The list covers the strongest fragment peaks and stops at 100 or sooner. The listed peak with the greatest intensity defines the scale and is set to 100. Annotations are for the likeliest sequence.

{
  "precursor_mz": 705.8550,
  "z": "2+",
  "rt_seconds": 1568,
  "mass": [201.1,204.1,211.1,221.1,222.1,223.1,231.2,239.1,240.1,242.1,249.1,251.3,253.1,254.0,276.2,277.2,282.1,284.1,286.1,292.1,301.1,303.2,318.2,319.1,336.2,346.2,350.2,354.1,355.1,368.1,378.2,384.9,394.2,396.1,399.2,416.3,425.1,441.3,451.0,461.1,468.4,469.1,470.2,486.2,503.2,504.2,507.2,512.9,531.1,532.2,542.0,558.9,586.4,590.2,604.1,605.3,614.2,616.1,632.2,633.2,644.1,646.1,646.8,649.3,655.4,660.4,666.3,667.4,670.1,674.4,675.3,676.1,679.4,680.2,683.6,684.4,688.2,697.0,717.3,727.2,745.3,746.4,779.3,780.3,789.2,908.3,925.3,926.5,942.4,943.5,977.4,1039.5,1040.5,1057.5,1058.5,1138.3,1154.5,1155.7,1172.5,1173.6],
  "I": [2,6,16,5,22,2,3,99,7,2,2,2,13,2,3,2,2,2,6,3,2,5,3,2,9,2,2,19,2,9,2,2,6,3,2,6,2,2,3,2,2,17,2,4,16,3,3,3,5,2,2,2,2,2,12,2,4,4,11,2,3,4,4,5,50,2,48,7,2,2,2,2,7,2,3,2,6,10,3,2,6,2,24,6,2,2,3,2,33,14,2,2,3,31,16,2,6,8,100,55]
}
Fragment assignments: y2 +KR 303.2; y3 +L 416.3; y4 +S 503.2; y5 +Y 666.3; y6 +I 779.3; y7 +Y 942.4; y8 +D 1057.5; y9 +D 1172.5; y10^2+ +H 655.4; b2 +TH 239.1; b3 +D 354.1; b4 +D 469.1; b5 +Y 632.2; b6 +I 745.3; b7 +Y 908.3; y2-NH3 286.1; y4-NH3 486.2; y5-NH3 649.3; y8-H2O 1039.5; y8-NH3 1040.5; y9-H2O 1154.5; b2-H2O 221.1; b2-NH3 222.1; b4-H2O 451.0; b5-H2O 614.2; b6-H2O 727.2; a2 211.1; a5 604.1; precursor-H2O^2+ 697.0; b3 isotope 355.1; b4 isotope 470.2; y4 isotope 504.2; b5 isotope 633.2; y5 isotope 667.4; b6 isotope 746.4; y6 isotope 780.3; y7 isotope 943.5; y8 isotope 1058.5; y9 isotope 1173.6
Matches:
- THDDYIYSLKR 0.99
Modified residues: none
Calculated monoisotopic mass: 1409.6939 Da
Matched intensity: 78%
Backbone bonds with an ion: 9 of 10
Source protein: 2,3-dihydroxybenzoate-AMP ligase (dhbE, P40871)
Organism: Bacillus subtilis
Measured neutral mass: 1409.695 Da
Order not shown by the fragments: K10-R11

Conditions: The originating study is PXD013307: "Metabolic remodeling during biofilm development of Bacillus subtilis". The material is from Bacillus subtilis subsp. subtilis NCIB 3610 = ATCC 6051 = DSM 10. Experimental condition: strain: NCIB 3610; material: pellicle biofilm cells; time: 32 h. The digesting enzyme was trypsin. Fragmentation by HCD. Fragment masses are of low resolution, good to about 0.5 m/z.